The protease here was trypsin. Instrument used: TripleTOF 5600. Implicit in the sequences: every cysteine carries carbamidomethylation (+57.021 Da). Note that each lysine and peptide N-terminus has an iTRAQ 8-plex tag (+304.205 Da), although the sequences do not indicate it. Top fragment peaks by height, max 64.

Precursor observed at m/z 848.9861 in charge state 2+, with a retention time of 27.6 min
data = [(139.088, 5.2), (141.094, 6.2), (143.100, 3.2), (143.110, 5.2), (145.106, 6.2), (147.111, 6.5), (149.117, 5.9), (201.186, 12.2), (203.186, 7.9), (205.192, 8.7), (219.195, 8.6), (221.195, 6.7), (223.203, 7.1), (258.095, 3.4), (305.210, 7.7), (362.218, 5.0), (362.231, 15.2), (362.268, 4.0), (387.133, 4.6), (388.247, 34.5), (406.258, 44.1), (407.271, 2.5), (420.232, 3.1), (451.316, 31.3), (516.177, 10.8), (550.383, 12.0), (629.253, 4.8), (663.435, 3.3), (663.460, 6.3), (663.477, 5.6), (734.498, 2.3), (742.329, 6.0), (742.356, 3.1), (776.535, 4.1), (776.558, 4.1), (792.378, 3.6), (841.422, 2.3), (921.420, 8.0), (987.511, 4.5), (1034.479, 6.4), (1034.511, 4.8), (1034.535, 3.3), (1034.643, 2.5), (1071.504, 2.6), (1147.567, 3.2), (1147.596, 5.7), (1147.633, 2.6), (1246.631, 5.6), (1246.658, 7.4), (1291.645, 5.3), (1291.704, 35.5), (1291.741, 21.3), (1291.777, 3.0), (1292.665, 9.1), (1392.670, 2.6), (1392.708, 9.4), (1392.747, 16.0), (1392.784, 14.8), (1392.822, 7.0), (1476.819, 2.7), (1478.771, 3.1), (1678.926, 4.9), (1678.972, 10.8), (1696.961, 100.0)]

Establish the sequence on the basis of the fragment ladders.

With a charge of 2+, the precursor at m/z 848.9861 amounts to 1695.958 Da as a neutral molecule.

y ladder from the C-terminus, baseline water + proton = 19.018:
y1 451.316: +432.298 = K(+304.21)
y2 550.383: +99.067 = V
y3 663.477: +113.094 = L/I
y4 776.558: +113.081 = L/I
y6 1034.643: +258.085 = perhaps E + E
y8 1291.741: +257.098 = tentatively A + W, or C(+57.02) + P, or E + Q, order unknown
Whole peptide (MH+) minus the last y ion: 405.22 = T with the terminal +304.21

Beginning at a proton (1.007), read the b ions from the N-terminus:
b1 406.258: +405.251 = T with the terminal +304.21
b ion 792.378: +386.120 = residues not identified by this step
b ion 921.420: +129.042 = E
b ion 1034.511: +113.091 = L/I
b ion 1147.596: +113.085 = L/I
b ion 1246.658: +99.062 = V
Delta (MH+ - H2O - last b): 432.30 = K(+304.21)

b 792.378 plus y 1034.643 differs from the neutral mass plus two protons by 129.05 = E

So far the sequence reads T<257.098>EELLVK, with masses in place of the unread parts. Read L as L or I.

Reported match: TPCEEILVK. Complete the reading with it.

- PC[Carbamidomethyl]: calculated 257.083, observed 257.098
The whole peptide comes to 1695.969 Da, against 1695.958 measured.

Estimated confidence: 99%
Annotated peaks: whole tag at 305.21; internal-PCE at 387.13; b1 at 406.26; y1 at 451.32; internal-PCEE at 516.18; y2 at 550.38; y3 at 663.48; y4 at 776.56; b4 at 792.38; b5 at 921.42; b6 at 1034.51; y6 at 1034.64; b7 at 1147.60; b8 at 1246.66; y8 at 1291.74; precursor at 1696.96